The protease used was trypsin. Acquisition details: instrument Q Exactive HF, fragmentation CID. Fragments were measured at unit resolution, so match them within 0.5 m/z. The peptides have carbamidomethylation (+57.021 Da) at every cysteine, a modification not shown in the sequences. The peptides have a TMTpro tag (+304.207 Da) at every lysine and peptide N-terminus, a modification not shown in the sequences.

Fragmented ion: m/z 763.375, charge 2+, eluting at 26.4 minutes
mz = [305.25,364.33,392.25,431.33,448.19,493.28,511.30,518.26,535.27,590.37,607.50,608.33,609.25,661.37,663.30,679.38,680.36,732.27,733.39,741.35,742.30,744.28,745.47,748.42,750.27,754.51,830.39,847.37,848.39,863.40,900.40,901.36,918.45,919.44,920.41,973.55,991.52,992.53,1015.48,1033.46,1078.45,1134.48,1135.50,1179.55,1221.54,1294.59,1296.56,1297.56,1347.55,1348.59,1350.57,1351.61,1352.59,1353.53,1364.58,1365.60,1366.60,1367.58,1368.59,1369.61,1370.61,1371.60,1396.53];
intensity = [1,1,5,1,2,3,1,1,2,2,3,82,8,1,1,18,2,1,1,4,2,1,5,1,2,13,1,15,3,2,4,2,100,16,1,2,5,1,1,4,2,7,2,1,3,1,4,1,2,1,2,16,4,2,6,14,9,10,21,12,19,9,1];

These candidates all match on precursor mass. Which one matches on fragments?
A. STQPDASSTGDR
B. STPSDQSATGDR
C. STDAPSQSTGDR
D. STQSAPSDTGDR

C, that is, STDAPSQSTGDR.

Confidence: very high
Peak annotations: y9 = 918.45 | b3 = 608.33 | b4 = 679.38 | y9 13C = 919.44 | b11 = 1351.61 | y8 = 847.37 | p-H2O^2 = 754.51 | b3 13C = 609.25 | y11 = 1134.48 | b1 = 392.25 | b7 = 991.52 | y10 = 1033.46 | b11 13C = 1352.59 | y9-H2O = 900.40 | b2 = 493.28 | y8 13C = 848.39 | y5 = 535.27 | b6 = 863.40 | b8 = 1078.45 | y11 13C = 1135.50 | y4 = 448.19 | b4 13C = 680.36 | b7 13C = 992.53 | b9 = 1179.55